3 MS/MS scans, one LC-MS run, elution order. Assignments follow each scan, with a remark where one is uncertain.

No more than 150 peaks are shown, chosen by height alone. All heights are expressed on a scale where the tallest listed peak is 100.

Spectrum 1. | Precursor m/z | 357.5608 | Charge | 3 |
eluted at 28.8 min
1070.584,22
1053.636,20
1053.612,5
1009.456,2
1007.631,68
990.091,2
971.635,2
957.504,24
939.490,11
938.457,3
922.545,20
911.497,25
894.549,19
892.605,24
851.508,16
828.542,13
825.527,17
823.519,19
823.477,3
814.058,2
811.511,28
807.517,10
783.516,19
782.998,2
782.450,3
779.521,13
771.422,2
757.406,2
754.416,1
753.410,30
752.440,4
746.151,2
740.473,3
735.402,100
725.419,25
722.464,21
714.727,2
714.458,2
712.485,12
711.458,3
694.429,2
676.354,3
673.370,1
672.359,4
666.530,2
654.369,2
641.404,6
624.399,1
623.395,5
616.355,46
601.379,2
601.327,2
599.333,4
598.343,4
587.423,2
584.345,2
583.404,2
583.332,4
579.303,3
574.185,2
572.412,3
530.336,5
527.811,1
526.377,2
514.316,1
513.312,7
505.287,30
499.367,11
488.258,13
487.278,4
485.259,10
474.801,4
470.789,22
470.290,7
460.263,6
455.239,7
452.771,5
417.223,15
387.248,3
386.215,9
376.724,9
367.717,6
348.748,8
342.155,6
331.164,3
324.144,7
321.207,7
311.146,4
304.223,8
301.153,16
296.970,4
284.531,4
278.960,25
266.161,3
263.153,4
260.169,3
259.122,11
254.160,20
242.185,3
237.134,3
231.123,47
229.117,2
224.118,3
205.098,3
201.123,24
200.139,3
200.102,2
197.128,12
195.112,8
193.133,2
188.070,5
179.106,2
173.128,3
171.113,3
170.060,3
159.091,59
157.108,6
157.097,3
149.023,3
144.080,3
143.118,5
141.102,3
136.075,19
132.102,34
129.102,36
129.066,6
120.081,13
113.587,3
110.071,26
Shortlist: {"KREVKVAQL": "85%"}
Bond coverage: 5 of 8
Observed mass: 1069.661 Da
Fragment annotation: y1 = 132.102, b4 = 513.312, b5 = 641.404, b5^2 = 321.207, b6 = 740.473, b7 = 811.511, b8^2 = 470.290, b5-18 = 623.395, b6-18 = 722.464, b8-17 = 922.545, a7 = 783.516, b4 iso1 = 514.316, b5-18 iso1 = 624.399
Probably co-isolated: RPYAKHWL [z=3] - b2 = 254.160, b3 = 417.223, y3 = 455.239, b4 = 488.258, y4 = 583.332, b5 = 616.355, y5 = 654.369, b6 = 753.410, b7 = 939.490

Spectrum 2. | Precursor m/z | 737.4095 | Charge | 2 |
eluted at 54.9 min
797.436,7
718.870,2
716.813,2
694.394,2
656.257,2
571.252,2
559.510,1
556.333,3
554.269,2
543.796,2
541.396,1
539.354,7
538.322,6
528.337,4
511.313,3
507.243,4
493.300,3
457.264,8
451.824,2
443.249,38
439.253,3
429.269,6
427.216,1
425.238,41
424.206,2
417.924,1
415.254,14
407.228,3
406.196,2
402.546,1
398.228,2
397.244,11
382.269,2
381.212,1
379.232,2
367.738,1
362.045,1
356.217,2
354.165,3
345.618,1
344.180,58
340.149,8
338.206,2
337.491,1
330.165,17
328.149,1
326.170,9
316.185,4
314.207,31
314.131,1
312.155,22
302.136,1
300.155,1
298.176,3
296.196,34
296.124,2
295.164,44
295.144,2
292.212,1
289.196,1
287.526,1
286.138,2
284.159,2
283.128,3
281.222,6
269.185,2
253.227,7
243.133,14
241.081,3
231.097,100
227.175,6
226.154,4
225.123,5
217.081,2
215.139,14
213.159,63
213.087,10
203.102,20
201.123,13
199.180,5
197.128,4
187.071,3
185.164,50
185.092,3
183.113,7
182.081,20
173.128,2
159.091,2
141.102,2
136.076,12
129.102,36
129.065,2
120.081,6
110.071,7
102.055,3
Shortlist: no peptide assigned
Observed mass: 1472.804 Da

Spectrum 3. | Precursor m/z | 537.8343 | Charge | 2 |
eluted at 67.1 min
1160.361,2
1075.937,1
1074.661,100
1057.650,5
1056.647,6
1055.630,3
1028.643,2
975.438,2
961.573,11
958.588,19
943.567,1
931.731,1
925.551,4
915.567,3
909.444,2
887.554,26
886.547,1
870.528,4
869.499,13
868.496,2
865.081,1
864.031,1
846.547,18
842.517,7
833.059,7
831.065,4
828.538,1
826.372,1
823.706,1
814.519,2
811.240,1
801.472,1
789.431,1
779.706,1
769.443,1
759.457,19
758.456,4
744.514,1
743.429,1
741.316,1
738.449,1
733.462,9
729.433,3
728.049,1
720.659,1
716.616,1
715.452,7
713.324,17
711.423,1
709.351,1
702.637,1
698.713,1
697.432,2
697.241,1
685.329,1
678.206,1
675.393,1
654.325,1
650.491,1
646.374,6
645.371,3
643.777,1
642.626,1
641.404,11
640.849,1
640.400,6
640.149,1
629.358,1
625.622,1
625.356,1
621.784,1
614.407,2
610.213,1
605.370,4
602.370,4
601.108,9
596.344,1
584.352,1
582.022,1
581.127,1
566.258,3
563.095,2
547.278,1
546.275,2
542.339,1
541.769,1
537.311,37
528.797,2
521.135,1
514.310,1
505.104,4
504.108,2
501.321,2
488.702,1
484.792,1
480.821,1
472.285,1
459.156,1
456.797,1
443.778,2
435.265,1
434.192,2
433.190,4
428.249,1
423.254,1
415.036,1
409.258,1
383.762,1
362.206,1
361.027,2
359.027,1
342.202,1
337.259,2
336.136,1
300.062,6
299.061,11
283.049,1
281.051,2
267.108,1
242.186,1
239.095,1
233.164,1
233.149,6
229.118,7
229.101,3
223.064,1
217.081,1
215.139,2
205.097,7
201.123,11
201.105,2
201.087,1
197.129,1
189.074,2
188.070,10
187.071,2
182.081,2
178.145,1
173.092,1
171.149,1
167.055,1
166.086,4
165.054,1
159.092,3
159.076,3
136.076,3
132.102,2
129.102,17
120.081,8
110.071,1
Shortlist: {"DLLKKMLTI": "95%"}
Bond coverage: 6 of 8
Observed mass: 1073.654 Da
Fragment annotation: y1 = 132.102, y2 = 233.149, y5 = 605.370, y6 = 733.462, y7 = 846.547, b2 = 229.118, b3 = 342.202, b6 = 729.433, b7 = 842.517, b8 = 943.567, b8^2 = 472.285, y2-18 = 215.139, y6-18 = 715.452, y7-18 = 828.538, b6-18 = 711.423, b8-18 = 925.551, a2 = 201.123, a7 = 814.519, a8 = 915.567, parent = 1074.661
Probably co-isolated: KEAVVLPMW [z=2] - y1 = 205.097, y2 = 336.136, b4 = 428.249, y3 = 433.190, y4 = 546.275, b6 = 640.400, b8 = 868.496

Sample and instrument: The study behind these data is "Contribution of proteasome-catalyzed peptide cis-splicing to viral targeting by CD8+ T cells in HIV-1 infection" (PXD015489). The sample originates from Homo sapiens. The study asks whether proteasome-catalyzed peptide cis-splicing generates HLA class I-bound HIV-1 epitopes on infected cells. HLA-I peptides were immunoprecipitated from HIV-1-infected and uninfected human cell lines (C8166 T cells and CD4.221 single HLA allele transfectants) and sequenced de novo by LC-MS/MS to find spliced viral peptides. Sample details: strain: C8166; material: T cell line cells; treatment: uninfected; extract: HLA class I-bound peptides (W6/32 immunoprecipitation). Digestion protocol: none (no protease). What were the spectra measured on? Orbitrap Fusion Lumos.